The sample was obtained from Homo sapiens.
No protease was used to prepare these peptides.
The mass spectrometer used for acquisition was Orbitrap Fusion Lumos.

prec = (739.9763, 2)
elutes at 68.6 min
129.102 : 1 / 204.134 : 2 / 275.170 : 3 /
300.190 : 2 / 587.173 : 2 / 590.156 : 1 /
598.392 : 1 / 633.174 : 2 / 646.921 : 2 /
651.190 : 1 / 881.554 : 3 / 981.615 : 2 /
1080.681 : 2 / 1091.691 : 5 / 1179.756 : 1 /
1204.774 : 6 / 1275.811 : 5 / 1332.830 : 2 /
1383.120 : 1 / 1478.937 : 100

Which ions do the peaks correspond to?
204.134 (y2) | 275.170 (y3) | 598.392 (y6) | 981.615 (y9) | 1080.681 (y10) | 1179.756 (y11) | 646.921 (y12++) | 300.190 (b3) | 881.554 (b8) | 1091.691 (b10) | 1204.774 (b11) | 1275.811 (b12) | 1332.830 (b13) | 129.102 (y1-H2O) | 1478.937 (prec)

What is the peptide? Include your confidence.
SVIVVLRNPLIAGK
ID confidence: 99%
Competing matches: none